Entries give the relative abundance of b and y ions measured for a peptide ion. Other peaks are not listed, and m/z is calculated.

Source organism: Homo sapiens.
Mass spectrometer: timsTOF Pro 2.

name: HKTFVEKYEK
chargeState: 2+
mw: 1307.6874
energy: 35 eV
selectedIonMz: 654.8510
mz_array: [266.161, 439.219, 567.314, 613.346, 795.425, 942.493, 1033.547, 1043.541, 1171.636]
intensity_array: [0.500, 1.000, 0.582, 0.384, 0.535, 0.140, 0.279, 0.791, 0.267]
annotation: ["b2", "y3", "y4", "b5", "y6", "y7", "b8", "y8", "y9"]

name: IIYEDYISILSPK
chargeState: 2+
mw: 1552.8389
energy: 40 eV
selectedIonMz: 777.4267
mz_array: [331.198, 444.282, 557.366, 644.398, 757.482, 1035.572, 1164.615, 1327.678, 1440.762]
intensity_array: [0.515, 0.151, 0.364, 0.318, 1.000, 0.591, 0.151, 0.197, 0.530]
annotation: ["y3", "y4", "y5", "y6", "y7", "y9", "y10", "y11", "y12"]

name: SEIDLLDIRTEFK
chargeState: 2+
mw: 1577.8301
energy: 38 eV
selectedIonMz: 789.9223
mz_array: [217.082, 294.181, 330.166, 445.193, 558.277, 671.361, 680.373, 786.388, 793.457, 908.484, 1021.568, 1055.573, 1134.652, 1156.621, 1249.679, 1285.663, 1362.763, 1432.732]
intensity_array: [0.233, 0.349, 0.318, 1.000, 0.504, 0.078, 0.403, 0.078, 0.372, 0.411, 0.279, 0.101, 0.209, 0.078, 0.302, 0.186, 0.085, 0.101]
annotation: ["b2", "y2", "b3", "b4", "b5", "b6", "y5", "b7", "y6", "y7", "y8", "b9", "y9", "b10", "y10", "b11", "y11", "b12"]

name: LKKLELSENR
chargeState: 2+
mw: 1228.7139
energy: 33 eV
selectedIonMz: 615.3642
mz_array: [242.186, 289.162, 370.281, 418.204, 483.365, 505.237, 612.408, 618.321, 725.492, 747.363, 860.447, 941.567, 988.542, 1116.637]
intensity_array: [0.245, 0.206, 0.361, 0.497, 0.277, 0.381, 0.135, 0.665, 0.135, 0.781, 1.000, 0.077, 0.587, 0.206]
annotation: ["b2", "y2", "b3", "y3", "b4", "y4", "b5", "y5", "b6", "y6", "y7", "b8", "y8", "y9"]

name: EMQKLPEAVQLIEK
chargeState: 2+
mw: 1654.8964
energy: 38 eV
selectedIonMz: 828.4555
mz_array: [261.090, 389.149, 389.239, 502.324, 517.244, 630.328, 630.382, 929.530, 1026.529, 1026.583, 1139.667, 1154.587, 1267.672, 1267.762, 1380.755, 1395.821]
intensity_array: [0.163, 0.326, 0.137, 0.237, 0.274, 0.726, 0.111, 0.063, 0.137, 1.000, 0.147, 0.295, 0.053, 0.174, 0.111, 0.216]
annotation: ["b2", "b3", "y3", "y4", "b4", "b5", "y5", "y8", "b9", "y9", "y10", "b10", "b11", "y11", "b12", "y12"]

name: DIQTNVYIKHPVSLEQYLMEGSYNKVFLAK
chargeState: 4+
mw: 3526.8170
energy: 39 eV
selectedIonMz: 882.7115
mz_array: [218.150, 357.177, 458.225, 478.302, 491.790, 535.306, 563.816, 577.371, 606.822, 628.338, 671.336, 693.858, 704.883, 705.466, 819.509, 831.932, 834.399, 869.462, 933.491, 982.572, 1015.023, 1017.024, 1060.540, 1069.604, 1071.565, 1110.074, 1126.625, 1158.601, 1201.607, 1212.637, 1227.130, 1230.117, 1255.668, 1309.690, 1386.709, 1408.758, 1412.187, 1429.251, 1478.786]
intensity_array: [1.000, 0.524, 0.105, 0.095, 0.409, 0.114, 0.524, 0.457, 0.333, 0.724, 0.705, 0.114, 0.248, 0.305, 0.105, 0.095, 0.486, 0.428, 0.248, 0.190, 0.105, 0.343, 0.609, 0.190, 0.114, 0.305, 0.314, 0.400, 0.209, 0.219, 0.619, 0.133, 0.295, 0.381, 0.571, 0.105, 0.095, 0.105, 0.124]
annotation: ["y2", "b3", "b4", "y4", "y8^2+", "y9^2+", "y10^2+", "y5", "b10^2+", "y11^2+", "b6", "y12^2+", "b12^2+", "y6", "y7", "y14^2+", "b7", "b15^2+", "b16^2+", "y8", "b17^2+", "y17^2+", "y18^2+", "y9", "b18^2+", "y19^2+", "y10", "y20^2+", "b20^2+", "b10", "y21^2+", "b21^2+", "y11", "b11", "y12", "b12", "b24^2+", "y24^2+", "y25^2+"]

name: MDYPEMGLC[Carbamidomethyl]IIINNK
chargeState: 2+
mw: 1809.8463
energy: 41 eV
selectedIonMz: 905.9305
mz_array: [247.075, 261.156, 375.199, 410.138, 488.283, 507.191, 601.367, 636.233, 714.451, 767.274, 824.295, 874.482, 937.379, 987.566, 1044.587, 1175.628, 1210.494, 1304.670, 1401.723]
intensity_array: [0.364, 0.430, 1.000, 0.727, 0.735, 0.298, 0.703, 0.430, 0.364, 0.521, 0.190, 0.421, 0.421, 0.165, 0.339, 0.604, 0.116, 0.248, 0.355]
annotation: ["b2", "y2", "y3", "b3", "y4", "b4", "y5", "b5", "y6", "b6", "b7", "y7", "b8", "y8", "y9", "y10", "b10", "y11", "y12"]

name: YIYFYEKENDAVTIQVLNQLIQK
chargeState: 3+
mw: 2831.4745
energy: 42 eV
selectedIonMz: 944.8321
mz_array: [275.171, 277.155, 388.255, 440.218, 501.340, 542.330, 629.398, 683.304, 718.822, 743.441, 750.350, 818.880, 856.525, 955.594, 1083.652, 1166.578, 1196.736, 1197.139, 1250.573, 1279.662, 1297.784, 1436.637, 1467.889, 1535.705]
intensity_array: [0.100, 0.418, 0.473, 0.473, 0.509, 0.436, 0.427, 0.309, 0.209, 0.700, 0.382, 0.109, 1.000, 0.336, 0.709, 0.118, 0.382, 0.091, 0.109, 0.418, 0.473, 0.300, 0.400, 0.300]
annotation: ["y2", "b2", "y3", "b3", "y4", "y9^2+", "y5", "b10^2+", "b11^2+", "y6", "b5", "b13^2+", "y7", "y8", "y9", "b19^2+", "y10", "y20^2+", "b9", "b21^2+", "y11", "b11", "y13", "b12"]

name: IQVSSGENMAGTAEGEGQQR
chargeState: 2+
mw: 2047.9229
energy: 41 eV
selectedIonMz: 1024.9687
mz_array: [431.236, 488.258, 617.300, 674.322, 701.346, 803.364, 815.389, 874.401, 975.449, 1017.467, 1103.508, 1175.536, 1348.591, 1432.637, 1534.655]
intensity_array: [0.156, 0.906, 0.875, 0.156, 0.344, 0.344, 0.188, 0.172, 0.188, 1.000, 0.750, 0.891, 0.172, 0.156, 0.719]
annotation: ["y3", "y4", "y5", "y6", "b7", "y7", "b8", "y8", "y9", "b10", "y11", "b12", "y13", "b15", "y15"]

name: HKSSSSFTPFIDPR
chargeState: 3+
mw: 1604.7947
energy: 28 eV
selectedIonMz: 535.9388
mz_array: [272.172, 353.193, 372.706, 431.706, 440.225, 614.289, 647.351, 744.404, 761.358, 845.452, 862.405]
intensity_array: [1.000, 0.202, 0.177, 0.298, 0.081, 0.516, 0.194, 0.177, 0.105, 0.371, 0.185]
annotation: ["y2", "b3", "y6^2+", "b8^2+", "b4", "b6", "y5", "y6", "b7", "y7", "b8"]

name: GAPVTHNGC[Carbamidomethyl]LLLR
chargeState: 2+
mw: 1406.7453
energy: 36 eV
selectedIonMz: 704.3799
mz_array: [226.119, 325.187, 401.287, 514.371, 563.294, 674.402, 677.337, 731.423, 845.466, 894.389, 982.525, 1083.573, 1120.557, 1182.641, 1233.641, 1279.694]
intensity_array: [0.578, 1.000, 0.645, 0.633, 0.244, 0.489, 0.533, 0.911, 0.689, 0.645, 0.311, 0.822, 0.267, 0.433, 0.689, 0.422]
annotation: ["b3", "b4", "y3", "y4", "b6", "y5", "b7", "y6", "y7", "b9", "y8", "y9", "b11", "y10", "b12", "y11"]